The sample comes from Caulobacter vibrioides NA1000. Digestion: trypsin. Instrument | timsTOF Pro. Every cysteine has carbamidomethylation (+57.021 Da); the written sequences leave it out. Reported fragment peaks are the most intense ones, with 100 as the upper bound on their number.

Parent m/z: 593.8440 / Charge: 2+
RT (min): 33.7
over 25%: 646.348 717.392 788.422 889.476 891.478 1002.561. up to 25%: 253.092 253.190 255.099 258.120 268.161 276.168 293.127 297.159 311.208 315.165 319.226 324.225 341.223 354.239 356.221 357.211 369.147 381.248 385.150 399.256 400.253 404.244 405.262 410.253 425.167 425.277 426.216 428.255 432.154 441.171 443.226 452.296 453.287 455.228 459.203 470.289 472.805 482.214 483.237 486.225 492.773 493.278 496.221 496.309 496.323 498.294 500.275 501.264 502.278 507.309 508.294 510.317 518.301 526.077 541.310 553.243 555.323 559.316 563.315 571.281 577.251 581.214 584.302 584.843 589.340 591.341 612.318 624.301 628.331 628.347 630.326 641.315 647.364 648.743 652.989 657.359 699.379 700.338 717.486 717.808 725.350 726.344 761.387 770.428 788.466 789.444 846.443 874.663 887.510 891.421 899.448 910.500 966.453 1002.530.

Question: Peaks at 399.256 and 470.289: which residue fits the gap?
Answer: The gap comes to 71.033. The residue that fits is alanine (A), residue mass 71.037.

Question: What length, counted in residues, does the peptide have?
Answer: 13 residues in total.

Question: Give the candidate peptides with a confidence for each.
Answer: AILTAAGANSGLK (99%)

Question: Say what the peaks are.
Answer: 404.24 y(4)+; 518.30 y(5)+; 589.34 y(6)+; 646.35 y(7)+; 717.39 y(8)+; 788.42 y(9)+; 889.48 y(10)+; 1002.56 y(11)+; 399.26 b(4)+; 470.29 b(5)+; 500.28 y(5)-H2O+; 501.26 y(5)-NH3+; 628.35 y(7)-H2O+; 315.17 y(7)-NH3++; 699.38 y(8)-H2O+; 770.43 y(9)-H2O+; 492.77 y(11)-H2O++; 493.28 y(11)-NH3++; 381.25 b(4)-H2O+; 584.84 p-H2O++; 357.21 internal-LTAA

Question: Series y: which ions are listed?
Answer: y4, y5, y6, y7, y8, y9, y10 and y11.